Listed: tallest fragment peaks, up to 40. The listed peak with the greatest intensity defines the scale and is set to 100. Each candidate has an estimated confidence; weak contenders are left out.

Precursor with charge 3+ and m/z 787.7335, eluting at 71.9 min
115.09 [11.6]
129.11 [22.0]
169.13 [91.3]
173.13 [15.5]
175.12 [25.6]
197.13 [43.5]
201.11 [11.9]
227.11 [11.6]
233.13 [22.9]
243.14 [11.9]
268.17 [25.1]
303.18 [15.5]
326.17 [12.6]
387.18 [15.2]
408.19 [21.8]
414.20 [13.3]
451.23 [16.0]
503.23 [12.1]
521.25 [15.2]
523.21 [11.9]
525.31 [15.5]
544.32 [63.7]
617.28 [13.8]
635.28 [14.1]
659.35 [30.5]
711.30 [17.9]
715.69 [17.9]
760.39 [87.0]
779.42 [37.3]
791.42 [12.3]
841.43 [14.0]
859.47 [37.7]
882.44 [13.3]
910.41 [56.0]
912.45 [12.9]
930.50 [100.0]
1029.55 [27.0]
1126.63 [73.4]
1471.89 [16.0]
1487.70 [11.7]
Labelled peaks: y1 +R at 175.12; y3 +GA at 303.18; y5 +IQ at 544.32; y6 +D at 659.35; y7 +T at 760.39; y8 +V at 859.47; y9 +A at 930.50; y10 +V at 1029.55; y11 +P at 1126.63; b8 at 910.41; internal PV-CO at 169.13; internal PV at 197.13; internal PVA at 268.17; internal PVE at 326.17; internal AVTD at 387.18; internal PYF at 408.19; internal DIQG at 414.20
Peptide: KAPYFDGMPVEPVAVTDIQGAR - 0.90
Formula: C106H165N27O32S; Theoretical neutral mass: 2360.1835 Da; Precursor error: -2.0 ppm; Matched intensity: 67%; Bond coverage: 10 of 21; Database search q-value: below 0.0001; Protein match: Aconitate hydratase A (acn, Q8NQ98); Neutral mass: 2360.179 Da; Stretches of unproven order: K1-M8, P9-E11, I18-Q19, G20-A21

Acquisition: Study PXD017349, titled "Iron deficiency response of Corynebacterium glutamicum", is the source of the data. The sample comes from Corynebacterium glutamicum ATCC 13032. The sample: strain: ATCC 13032; genotype: wild type; material: cells; medium: glucose minimal medium; time: late exponential phase; treatment: regular iron; dose: 36 µM iron. The proteins had been digested by trypsin. Spectrometer: TripleTOF 6600.